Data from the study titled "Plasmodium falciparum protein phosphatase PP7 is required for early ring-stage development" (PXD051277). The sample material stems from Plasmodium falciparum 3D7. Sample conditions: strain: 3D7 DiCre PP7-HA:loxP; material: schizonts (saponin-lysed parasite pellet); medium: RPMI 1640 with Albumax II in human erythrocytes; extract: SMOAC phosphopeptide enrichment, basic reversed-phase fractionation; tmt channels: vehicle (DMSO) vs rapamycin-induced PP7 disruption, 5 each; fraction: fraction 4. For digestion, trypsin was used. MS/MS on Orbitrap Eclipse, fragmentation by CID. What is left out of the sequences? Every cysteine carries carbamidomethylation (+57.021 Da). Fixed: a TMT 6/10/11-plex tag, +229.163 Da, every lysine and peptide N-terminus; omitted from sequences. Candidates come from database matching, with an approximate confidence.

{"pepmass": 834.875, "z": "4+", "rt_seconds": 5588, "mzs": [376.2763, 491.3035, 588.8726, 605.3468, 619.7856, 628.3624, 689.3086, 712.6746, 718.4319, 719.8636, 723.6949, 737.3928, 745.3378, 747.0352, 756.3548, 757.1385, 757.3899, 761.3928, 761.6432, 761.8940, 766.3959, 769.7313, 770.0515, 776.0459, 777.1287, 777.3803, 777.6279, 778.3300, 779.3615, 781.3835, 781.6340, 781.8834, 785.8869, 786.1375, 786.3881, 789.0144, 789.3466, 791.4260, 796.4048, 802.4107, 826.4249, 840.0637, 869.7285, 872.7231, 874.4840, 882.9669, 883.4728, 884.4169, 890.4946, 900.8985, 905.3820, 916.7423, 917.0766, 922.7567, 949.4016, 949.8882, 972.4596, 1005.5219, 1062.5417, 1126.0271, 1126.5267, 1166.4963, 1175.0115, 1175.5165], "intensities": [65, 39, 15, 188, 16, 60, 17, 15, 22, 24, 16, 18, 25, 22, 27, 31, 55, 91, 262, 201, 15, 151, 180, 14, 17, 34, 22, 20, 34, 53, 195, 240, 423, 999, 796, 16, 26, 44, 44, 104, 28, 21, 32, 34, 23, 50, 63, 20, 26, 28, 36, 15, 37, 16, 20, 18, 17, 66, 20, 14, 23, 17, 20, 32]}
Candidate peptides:
- VANNYVDGYNVGRIS(ph)S(ph)HES(ph)SINDK (0.45)
- VANNYVDGYNVGRIS(ph)S(ph)HESS(ph)INDK (0.45)
Positional isomers that this scan does not fully resolve.
From protein: ABC transporter I family member 1, putative (PF3D7_0319700, O97278)
Protein positions: 1270-1293
Marked peaks (first sequence):
- y1, 376.2763
- y2, 491.3035
- y3, 605.3468
- y8^2, 619.7856
- b4, 628.3624
- y4, 718.4319
- b18^3, 789.0144
- b18^3 iso1, 789.3466
- b5, 791.4260
- b13^2, 826.4249
- y6-98, 874.4840
- b14^2, 882.9669
- b14^2 iso1, 883.4728
- b6, 890.4946
- y13-98^2, 900.8985
- b22^3, 949.4016
- y13^2, 949.8882
- y6, 972.4596
- b7, 1005.5219
- b8, 1062.5417
- y17^2, 1166.4963
- y18-98^2, 1175.0115
- y18-98^2 iso1, 1175.5165